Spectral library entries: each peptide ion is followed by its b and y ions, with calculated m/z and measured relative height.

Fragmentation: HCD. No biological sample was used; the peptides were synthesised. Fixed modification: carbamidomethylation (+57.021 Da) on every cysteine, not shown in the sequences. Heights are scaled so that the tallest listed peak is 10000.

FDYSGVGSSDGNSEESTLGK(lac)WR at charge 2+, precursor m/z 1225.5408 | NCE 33
175.119 5522 <y1+>
263.103 4602 <b2+>
361.198 4919 <y2+>
426.166 1355 <b3+>
513.198 558 <b4+>
561.314 1433 <y3+>
570.219 1371 <b5+>
618.336 10000 <y4+>
731.420 4536 <y5+>
832.468 2900 <y6+>
919.500 6689 <y7+>
1048.542 5332 <y8+>
1177.585 3816 <y9+>
1264.617 4250 <y10+>
1378.660 2255 <y11+>
1435.681 7241 <y12+>
1550.708 3096 <y13+>
1637.740 2922 <y14+>
1724.772 1583 <y15+>
1781.794 7788 <y16+>
1880.862 660 <y17+>
1937.884 633 <y18+>

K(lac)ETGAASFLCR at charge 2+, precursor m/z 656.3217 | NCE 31
175.119 2722 <y1+>
330.166 10000 <b2+>
335.150 69 <y2+>
377.189 14 <y6++>
431.214 6948 <b3+>
441.219 40 <y8++>
488.235 720 <b4+>
491.742 25 <y9++>
559.272 955 <b5+>
595.302 57 <y4+>
630.309 748 <b6+>
682.334 363 <y5+>
717.341 126 <b7+>
753.371 10 <y6+>
864.410 376 <b8+>
881.430 3938 <y8+>
977.494 67 <b9+>
1137.525 11 <b10+>

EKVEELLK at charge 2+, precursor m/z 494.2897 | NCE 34
147.113 10000 <y1+>
258.145 1643 <b2+>
260.197 3179 <y2+>
357.213 1105 <b3+>
373.281 1538 <y3+>
429.768 1449 <y7++>
502.324 1917 <y4+>
631.366 4924 <y5+>
728.383 757 <b6+>
730.435 8701 <y6+>
841.467 406 <b7+>

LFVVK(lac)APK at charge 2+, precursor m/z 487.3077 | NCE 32
147.113 2920 <y1+>
244.166 3335 <y2+>
261.160 6367 <b2+>
307.697 179 <y5++>
315.203 2646 <y3+>
357.231 382 <y6++>
360.228 1021 <b3+>
430.766 78 <y7++>
459.297 137 <b4+>
515.319 3271 <y4+>
614.387 4355 <y5+>
659.413 18 <b5+>
713.456 10000 <y6+>
860.524 2529 <y7+>

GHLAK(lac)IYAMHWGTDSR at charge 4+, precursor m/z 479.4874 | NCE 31
175.119 4082 <y1+>
195.088 3821 <b2+>
262.151 10000 <y2+>
268.127 103 <y5++>
290.166 3015 <b5++>
308.172 5151 <b3+>
346.708 500 <b6++>
353.188 238 <b9+++>
354.159 725 <y9+++>
377.178 601 <y3+>
379.209 4705 <b4+>
428.240 472 <b7++>
429.696 5225 <y7++>
495.217 1836 <y8++>
530.735 2152 <y9++>
535.247 3813 <y5+>
579.325 9355 <b5+>
597.808 446 <b10++>
612.267 6035 <y10++>
668.809 1465 <y11++>
692.409 1903 <b6+>
719.358 85 <b12++>
721.326 7002 <y6+>
858.385 2001 <y7+>
926.509 237 <b8+>
989.426 328 <y8+>
1060.463 316 <y9+>

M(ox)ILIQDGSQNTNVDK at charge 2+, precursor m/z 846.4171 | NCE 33
147.113 2190 <y1+>
261.127 5854 <b2+>
262.140 801 <y2+>
374.211 10000 <b3+>
475.251 968 <y4+>
487.295 703 <b4+>
576.299 989 <y5+>
690.342 1262 <y6+>
818.400 620 <y7+>
962.454 2761 <y9+>
1077.481 3257 <y10+>
1205.539 3247 <y11+>
1318.623 3276 <y12+>
1431.707 1621 <y13+>

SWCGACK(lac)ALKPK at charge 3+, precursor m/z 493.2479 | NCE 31
147.113 4390 <y1+>
244.166 10000 <y2+>
274.119 8149 <b2+>
372.261 2952 <y3+>
485.345 2020 <y4+>
491.171 943 <b4+>
556.382 2671 <y5+>
666.315 2539 <b11++>
756.498 2595 <y6+>
1044.587 478 <y9+>

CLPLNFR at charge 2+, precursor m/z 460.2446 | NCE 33
175.119 991 <y1+>
274.122 461 <b2+>
322.187 251 <y2+>
323.687 1137 <y5++>
371.175 44 <b3+>
380.229 22 <y6++>
436.230 937 <y3+>
549.314 1138 <y4+>
646.367 10000 <y5+>
759.451 148 <y6+>

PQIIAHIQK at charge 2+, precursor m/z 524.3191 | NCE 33
147.113 1918 <y1+>
226.119 10000 <b2+>
275.171 1614 <y2+>
330.695 1528 <b6++>
339.203 3870 <b3+>
388.255 1794 <y3+>
451.266 1957 <b8++>
525.314 1959 <y4+>
596.352 2976 <y5+>
660.383 2301 <b6+>
709.436 4641 <y6+>
773.467 1035 <b7+>
822.520 6187 <y7+>
901.525 928 <b8+>
950.578 1710 <y8+>

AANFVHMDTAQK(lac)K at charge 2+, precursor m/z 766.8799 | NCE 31
143.081 2903 <b2+>
147.113 6689 <y1+>
257.124 5986 <b3+>
347.229 6304 <y2+>
386.184 98 <b7++>
404.193 6831 <b4+>
447.223 3298 <y7++>
494.221 698 <b9++>
503.261 1321 <b5+>
515.753 4177 <y8++>
546.325 806 <y4+>
565.287 275 <y9++>
593.769 465 <b11++>
638.821 1827 <y10++>
640.320 3381 <b6+>
647.372 2244 <y5+>
693.827 577 <b12++>
695.843 1663 <y11++>
731.361 1963 <y12++>
762.399 4258 <y6+>
771.361 599 <b7+>
886.388 1133 <b8+>
893.440 4849 <y7+>
987.435 957 <b9+>
1030.499 10000 <y8+>
1058.472 1188 <b10+>
1129.567 3899 <y9+>
1186.531 2179 <b11+>
1276.635 891 <y10+>
1386.647 271 <b12+>
1390.678 50 <y11+>

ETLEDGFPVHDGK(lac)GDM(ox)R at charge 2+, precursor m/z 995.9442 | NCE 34
175.119 2454 <y1+>
231.098 2230 <b2+>
322.154 7129 <y2+>
344.182 1437 <b3+>
494.203 734 <y4+>
502.217 3379 <y8++>
600.277 4019 <y10++>
645.273 1431 <b6+>
702.322 1554 <y12++>
751.340 3730 <y6+>
759.836 841 <y13++>
792.341 1396 <b7+>
866.367 2223 <y7+>
931.423 1385 <y16++>
1003.426 3184 <y8+>
1102.495 926 <y9+>
1199.547 10000 <y10+>
1240.548 1051 <b11+>
1403.637 1478 <y12+>
1518.664 888 <y13+>
1669.734 1246 <b15+>

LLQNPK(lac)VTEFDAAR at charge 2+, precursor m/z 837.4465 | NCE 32
175.119 4192 <y1+>
227.175 2017 <b2+>
246.156 396 <y2+>
317.193 2173 <y3+>
355.234 1750 <b3+>
432.220 470 <y4+>
469.277 1004 <b4+>
554.785 328 <y9++>
579.289 1193 <y5+>
603.312 4490 <y10++>
679.354 506 <b11++>
708.331 1920 <y6+>
724.362 363 <y12++>
766.446 191 <b6+>
809.379 5586 <y7+>
865.514 125 <b7+>
908.447 4001 <y8+>
1108.563 1162 <y9+>
1205.616 10000 <y10+>
1319.659 2651 <y11+>
1447.718 377 <y12+>